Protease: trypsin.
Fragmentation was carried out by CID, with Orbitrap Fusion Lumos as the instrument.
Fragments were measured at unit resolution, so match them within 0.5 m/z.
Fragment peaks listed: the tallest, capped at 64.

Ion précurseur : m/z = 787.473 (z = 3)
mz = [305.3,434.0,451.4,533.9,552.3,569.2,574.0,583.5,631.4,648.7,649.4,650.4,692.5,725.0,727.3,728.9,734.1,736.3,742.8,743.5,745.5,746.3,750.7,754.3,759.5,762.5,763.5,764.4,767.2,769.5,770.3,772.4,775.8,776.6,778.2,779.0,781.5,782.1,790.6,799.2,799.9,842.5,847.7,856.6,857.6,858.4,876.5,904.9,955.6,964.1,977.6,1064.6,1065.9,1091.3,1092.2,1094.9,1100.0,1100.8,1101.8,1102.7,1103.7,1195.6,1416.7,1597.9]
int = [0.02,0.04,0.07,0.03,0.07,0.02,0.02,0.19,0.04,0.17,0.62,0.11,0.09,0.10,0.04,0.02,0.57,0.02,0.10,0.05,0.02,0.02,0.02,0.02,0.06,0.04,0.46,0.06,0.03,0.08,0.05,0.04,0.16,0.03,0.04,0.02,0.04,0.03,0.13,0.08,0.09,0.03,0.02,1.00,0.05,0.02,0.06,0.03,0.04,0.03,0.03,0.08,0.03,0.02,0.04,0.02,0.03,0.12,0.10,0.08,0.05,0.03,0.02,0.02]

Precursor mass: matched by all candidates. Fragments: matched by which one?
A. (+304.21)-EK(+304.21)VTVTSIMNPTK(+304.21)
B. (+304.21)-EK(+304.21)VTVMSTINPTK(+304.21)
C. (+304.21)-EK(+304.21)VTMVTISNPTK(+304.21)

Pick B, (+304.21)-EK(+304.21)VTVMSTINPTK(+304.21). The b and y ions that match come to 16 for A, 20 for B and 14 for C.

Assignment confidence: 99%
Assignments: 434.0 b_2++; 451.4 y_1+; 533.9 b_4++; 552.3 y_2+; 583.5 b_5++; 631.4 y_3-H2O+; 649.4 y_3+; 650.4 y_3+ isotope; 692.5 b_7++; 734.1 b_8-H2O++; 742.8 b_8++; 745.5 y_4-H2O+; 763.5 y_4+; 764.4 y_4+ isotope; 790.6 b_9-H2O++; 799.9 b_9++; 856.6 b_10++; 876.5 y_5+; 964.1 y_12++; 977.6 y_6+; 1064.6 y_7+; 1195.6 y_8+; 1597.9 b_9+